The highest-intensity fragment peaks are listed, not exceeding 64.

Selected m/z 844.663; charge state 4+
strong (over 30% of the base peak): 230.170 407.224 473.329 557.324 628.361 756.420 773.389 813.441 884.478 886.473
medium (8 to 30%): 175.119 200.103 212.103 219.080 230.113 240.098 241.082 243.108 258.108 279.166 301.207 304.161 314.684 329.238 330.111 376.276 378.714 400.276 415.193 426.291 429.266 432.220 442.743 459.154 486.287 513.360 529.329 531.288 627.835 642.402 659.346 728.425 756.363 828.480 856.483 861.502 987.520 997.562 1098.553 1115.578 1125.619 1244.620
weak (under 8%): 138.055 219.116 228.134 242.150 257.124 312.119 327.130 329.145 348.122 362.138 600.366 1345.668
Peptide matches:
  [+229.1629]-AQGAAQGAIQEAM[+15.9949]VDTQDTEQTLNQVQER (99%)
Mods: a TMT 6/10/11-plex tag on the N-terminus and oxidation on M13
Chemical formula: C134[13C]4H228N41[15N]O54S
Share of listed intensity explained: 72%
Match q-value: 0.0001
Measured neutral mass: 3374.623 Da
Stretches of unproven order: E11-D18
Labelled peaks: {"175.119": "y1", "304.161": "y2", "432.220": "y3", "531.288": "y4", "659.346": "y5", "773.389": "y6", "886.473": "y7", "987.520": "y8", "1115.578": "y9", "1244.620": "y10", "1345.668": "y11", "301.207": "b1", "429.266": "b2", "486.287": "b3", "557.324": "b4", "628.361": "b5", "756.420": "b6", "813.441": "b7", "884.478": "b8", "997.562": "b9", "1125.619": "b10", "415.193": "y3-NH3", "756.363": "y6-NH3", "1098.553": "y9-NH3", "529.329": "a4", "600.366": "a5", "728.425": "a6", "856.483": "a8", "200.103": "internal AQ", "212.103": "internal TQ-H2O", "219.080": "internal AM[+15.9949]", "228.134": "internal LN", "230.113": "internal TQ", "240.098": "internal QE-H2O", "242.150": "internal IQ", "243.108": "internal NQ", "257.124": "internal QGA", "258.108": "internal QE", "329.145": "internal QEA", "330.111": "internal EAM[+15.9949]-H2O", "348.122": "internal EAM[+15.9949]", "362.138": "internal M[+15.9949]VD", "230.170": "tag ion"}

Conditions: This sample is of Sus scrofa domesticus origin. Sample details: material: lung tissue; tmt mix: control and hydrogen sulfide inhalation lung samples; fraction: fraction 4. Digested with trypsin. The peptide ions were fragmented by HCD; the mass spectrometer was Orbitrap Fusion Lumos.